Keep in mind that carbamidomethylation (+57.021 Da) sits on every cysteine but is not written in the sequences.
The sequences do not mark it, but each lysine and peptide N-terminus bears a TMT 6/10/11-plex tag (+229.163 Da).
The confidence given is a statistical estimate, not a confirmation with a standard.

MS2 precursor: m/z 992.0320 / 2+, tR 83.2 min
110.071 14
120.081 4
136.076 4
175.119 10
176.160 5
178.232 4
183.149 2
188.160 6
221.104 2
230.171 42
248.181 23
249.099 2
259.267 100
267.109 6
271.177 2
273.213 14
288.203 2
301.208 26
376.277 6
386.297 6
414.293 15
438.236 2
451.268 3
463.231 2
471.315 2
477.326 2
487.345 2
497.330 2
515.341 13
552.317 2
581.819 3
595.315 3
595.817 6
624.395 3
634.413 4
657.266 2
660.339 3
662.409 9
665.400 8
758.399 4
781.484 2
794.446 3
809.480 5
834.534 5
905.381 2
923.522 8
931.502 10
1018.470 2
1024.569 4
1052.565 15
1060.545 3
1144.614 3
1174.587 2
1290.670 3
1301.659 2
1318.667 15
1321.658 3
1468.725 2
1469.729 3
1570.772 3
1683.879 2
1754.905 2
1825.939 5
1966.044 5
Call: ALTFFNEHELTYLR
Chance of being right: 0.99
Mods: only the fixed ones
Chemical formula: C90[13C]4H140N21[15N]O25
Monoisotopic mass: 1982.0465 Da
Precursor error: +1.5 ppm
Bond coverage: 13 of 13
Observed mass: 1982.049 Da
Residues whose order the peaks leave open: none
Fragment assignments: 230.171 = tag ion, 301.208 = b1, 414.293 = b2, 1052.565 = b7, 1318.667 = b9, 110.071 = Imm-H, 273.213 = a1, 515.341 = b3, 931.502 = y7, 175.119 = y1, 662.409 = b4, 665.400 = y5, 923.522 = b6, 386.297 = a2, 267.109 = EH internal, 809.480 = b5, 136.076 = Imm-Y, 120.081 = Imm-F, 1024.569 = a7, 634.413 = a4, 1321.658 = y10, 451.268 = y3, 1469.729 = y11 M+1, 595.315 = b8^2, 1290.670 = a9, 794.446 = y6, 1060.545 = y8, 781.484 = a5, 487.345 = a3, 552.317 = y4, 497.330 = b3-H2O, 1468.725 = y11, 1174.587 = y9, 249.099 = EH-H2O internal, 288.203 = y2, 271.177 = y2-NH3

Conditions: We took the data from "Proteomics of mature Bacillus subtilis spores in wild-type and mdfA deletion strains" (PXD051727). The sample was sourced from Bacillus subtilis PY79. Experimental condition: strain: PY79; material: mature spores; extract: high pH reversed-phase peptide fraction; fraction: 6. Proteolysis: trypsin. Spectrometer: Orbitrap Fusion.